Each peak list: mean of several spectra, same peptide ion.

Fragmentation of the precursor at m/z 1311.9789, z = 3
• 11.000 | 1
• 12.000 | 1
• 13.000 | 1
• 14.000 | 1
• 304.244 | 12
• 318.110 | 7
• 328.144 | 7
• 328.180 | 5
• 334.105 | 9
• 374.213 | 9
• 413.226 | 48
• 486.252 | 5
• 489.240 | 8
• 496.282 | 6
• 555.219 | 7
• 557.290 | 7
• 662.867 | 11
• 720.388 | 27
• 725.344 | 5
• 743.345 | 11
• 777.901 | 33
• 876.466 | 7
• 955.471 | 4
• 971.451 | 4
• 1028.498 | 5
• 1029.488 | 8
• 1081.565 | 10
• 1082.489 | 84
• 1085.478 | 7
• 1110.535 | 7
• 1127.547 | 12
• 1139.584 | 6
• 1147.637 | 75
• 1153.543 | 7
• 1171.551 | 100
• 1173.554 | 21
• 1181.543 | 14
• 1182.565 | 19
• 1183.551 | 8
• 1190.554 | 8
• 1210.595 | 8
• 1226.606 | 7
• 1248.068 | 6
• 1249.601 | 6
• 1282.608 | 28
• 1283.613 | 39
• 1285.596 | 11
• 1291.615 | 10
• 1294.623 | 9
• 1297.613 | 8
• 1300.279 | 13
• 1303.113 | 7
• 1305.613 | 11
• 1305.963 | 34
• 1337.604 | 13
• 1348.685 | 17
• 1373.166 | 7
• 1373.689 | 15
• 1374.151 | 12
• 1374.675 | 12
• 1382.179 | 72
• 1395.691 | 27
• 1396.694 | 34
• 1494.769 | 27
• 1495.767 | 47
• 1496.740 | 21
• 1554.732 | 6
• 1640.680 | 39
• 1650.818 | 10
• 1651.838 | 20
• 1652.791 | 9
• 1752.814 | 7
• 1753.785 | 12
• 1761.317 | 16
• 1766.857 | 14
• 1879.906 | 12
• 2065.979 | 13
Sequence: RLPELMSLLRDDDILILTADHGC(+57.02)DPTWTGTDHTR
Estimated confidence: 0.60
Competing matches: another sequence or form (prob. 0.40)
Matched peaks: 413.23 = y3+, 496.28 = b4+, 662.87 = b11++, 720.39 = b12++, 777.90 = b13++, 955.47 = y8-H2O+, 1081.57 = b19-NH3++, 1147.64 = b20++, 1153.54 = y10-H2O+, 1171.55 = y10+, 1181.54 = y21-H2O++, 1190.55 = y21++, 1248.07 = y22++, 1305.61 = y23++, 1305.96 = prec-H2O+++, 1373.17 = b24-H2O++, 1373.69 = b24-NH3++, 1382.18 = b24++, 1554.73 = b13+, 1640.68 = y14+, 1650.82 = b14-NH3+, 1752.81 = b31-NH3++, 1761.32 = b31++

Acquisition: Sample organism: Escherichia coli. Fragmentation by HCD.